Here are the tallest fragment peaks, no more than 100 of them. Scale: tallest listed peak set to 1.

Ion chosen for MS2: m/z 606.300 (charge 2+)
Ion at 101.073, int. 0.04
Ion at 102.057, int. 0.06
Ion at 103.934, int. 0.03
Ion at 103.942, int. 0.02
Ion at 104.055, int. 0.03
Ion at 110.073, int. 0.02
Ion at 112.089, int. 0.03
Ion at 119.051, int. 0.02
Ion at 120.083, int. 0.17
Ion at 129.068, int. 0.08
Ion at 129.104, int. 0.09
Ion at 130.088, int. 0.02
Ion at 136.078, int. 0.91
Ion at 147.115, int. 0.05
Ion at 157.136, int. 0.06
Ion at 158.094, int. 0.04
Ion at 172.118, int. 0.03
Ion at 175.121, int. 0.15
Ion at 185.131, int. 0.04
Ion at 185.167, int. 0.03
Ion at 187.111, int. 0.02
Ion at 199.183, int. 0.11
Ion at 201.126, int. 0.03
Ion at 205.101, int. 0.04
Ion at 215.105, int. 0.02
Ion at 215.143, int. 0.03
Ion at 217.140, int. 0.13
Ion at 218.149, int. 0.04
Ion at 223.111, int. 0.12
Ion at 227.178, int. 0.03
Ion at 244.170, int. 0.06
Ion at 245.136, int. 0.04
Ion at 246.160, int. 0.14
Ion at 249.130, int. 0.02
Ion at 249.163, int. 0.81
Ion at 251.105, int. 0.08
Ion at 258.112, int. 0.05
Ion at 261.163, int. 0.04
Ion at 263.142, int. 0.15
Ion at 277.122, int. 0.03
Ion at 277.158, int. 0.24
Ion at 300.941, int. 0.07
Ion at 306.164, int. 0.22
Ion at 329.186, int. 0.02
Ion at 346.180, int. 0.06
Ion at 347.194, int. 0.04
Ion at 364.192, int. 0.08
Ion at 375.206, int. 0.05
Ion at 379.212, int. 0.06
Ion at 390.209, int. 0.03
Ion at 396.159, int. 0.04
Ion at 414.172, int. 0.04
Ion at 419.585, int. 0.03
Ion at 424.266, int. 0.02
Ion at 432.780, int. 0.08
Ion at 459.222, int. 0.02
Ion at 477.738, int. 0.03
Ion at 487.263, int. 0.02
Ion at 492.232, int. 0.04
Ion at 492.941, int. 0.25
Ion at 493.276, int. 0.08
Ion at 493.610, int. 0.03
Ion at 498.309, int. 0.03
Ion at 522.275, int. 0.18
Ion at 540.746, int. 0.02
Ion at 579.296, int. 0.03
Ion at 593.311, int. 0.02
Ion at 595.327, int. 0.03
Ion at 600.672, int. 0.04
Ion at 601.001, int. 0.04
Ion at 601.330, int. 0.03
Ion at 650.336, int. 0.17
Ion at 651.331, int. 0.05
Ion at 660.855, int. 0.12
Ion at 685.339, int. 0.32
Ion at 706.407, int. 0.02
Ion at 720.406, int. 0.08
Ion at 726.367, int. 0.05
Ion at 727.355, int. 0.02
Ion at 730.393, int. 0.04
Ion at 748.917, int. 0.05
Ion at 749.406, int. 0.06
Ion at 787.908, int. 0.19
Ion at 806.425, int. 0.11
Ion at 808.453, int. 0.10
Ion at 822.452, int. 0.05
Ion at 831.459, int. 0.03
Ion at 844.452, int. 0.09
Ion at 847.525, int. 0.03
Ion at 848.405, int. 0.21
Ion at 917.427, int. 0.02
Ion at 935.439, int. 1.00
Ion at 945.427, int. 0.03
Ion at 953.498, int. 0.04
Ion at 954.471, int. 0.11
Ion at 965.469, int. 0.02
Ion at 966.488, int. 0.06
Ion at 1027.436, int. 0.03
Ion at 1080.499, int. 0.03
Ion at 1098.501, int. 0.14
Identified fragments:
y1: 175.121
y2: 246.160
y3: 375.206
y4: 522.275
y5: 685.339
y6: 848.405
y7: 935.439
y8: 1098.501
b2: 277.158
b3: 364.192
y1-NH3: 158.094
y7-H2O: 917.427
y7-H2O²⁺: 459.222
y8-H2O: 1080.499
y8-H2O²⁺: 540.746
b3-H2O: 346.180
a2: 249.163
internal-YS-CO: 223.111
internal-YS: 251.105
internal-FE: 277.122
internal-YSY-H2O: 396.159
internal-YSY: 414.172
imm E: 102.057
imm R-NH3: 112.089
imm F: 120.083
imm Y: 136.078
Proposed peptide: LYSYYFEAR
Confidence: 99%
Other candidates: n/a
PTMs: none; Intensity explained: 54%; Cleavages seen: 8 of 8; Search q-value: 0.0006; Organism: Carnobacterium divergens; Observed mass: 1210.585 Da

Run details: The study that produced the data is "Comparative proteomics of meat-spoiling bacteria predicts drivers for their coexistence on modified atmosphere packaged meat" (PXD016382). Sample details: material: bacterial cells; medium: meat simulation medium; time: exponential growth phase. Protein digestion was performed with trypsin. MS2 spectra: HCD, acquired on Q Exactive HF-X.